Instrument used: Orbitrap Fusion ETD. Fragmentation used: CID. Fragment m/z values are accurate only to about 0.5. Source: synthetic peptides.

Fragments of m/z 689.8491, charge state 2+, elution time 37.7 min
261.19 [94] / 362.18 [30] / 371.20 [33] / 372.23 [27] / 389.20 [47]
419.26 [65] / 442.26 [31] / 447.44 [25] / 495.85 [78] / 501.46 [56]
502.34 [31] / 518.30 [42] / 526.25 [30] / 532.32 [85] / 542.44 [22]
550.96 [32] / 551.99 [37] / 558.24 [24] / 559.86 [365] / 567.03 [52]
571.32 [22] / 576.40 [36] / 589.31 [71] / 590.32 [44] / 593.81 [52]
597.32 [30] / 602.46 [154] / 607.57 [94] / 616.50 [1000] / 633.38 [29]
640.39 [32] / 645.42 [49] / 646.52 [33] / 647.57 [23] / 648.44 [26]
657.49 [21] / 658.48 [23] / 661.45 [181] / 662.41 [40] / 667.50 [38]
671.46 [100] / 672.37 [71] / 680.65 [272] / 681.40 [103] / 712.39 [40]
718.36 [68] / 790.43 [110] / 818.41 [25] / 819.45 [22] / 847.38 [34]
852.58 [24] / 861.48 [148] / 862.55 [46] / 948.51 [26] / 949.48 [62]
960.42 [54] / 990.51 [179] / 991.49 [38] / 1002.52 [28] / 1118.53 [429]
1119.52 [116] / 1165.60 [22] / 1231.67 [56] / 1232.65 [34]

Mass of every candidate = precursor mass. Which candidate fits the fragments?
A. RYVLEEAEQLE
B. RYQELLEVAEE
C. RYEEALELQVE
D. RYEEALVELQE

A

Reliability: 99%
Identified fragments:
y2: 261.19
y3-18: 371.20
y3: 389.20
b3: 419.26
y4: 518.30
b4: 532.32
b9^2: 559.86
y5-18: 571.32
y5: 589.31
b10-18^2: 607.57
b10^2: 616.50
a5: 633.38
b5: 661.45
b5 13C: 662.41
precursor-18^2: 680.65
y6: 718.36
b6: 790.43
y7: 847.38
b7: 861.48
b7 13C: 862.55
y8: 960.42
b8: 990.51
b8 13C: 991.49
b9: 1118.53
b9 13C: 1119.52
b10: 1231.67
b10 13C: 1232.65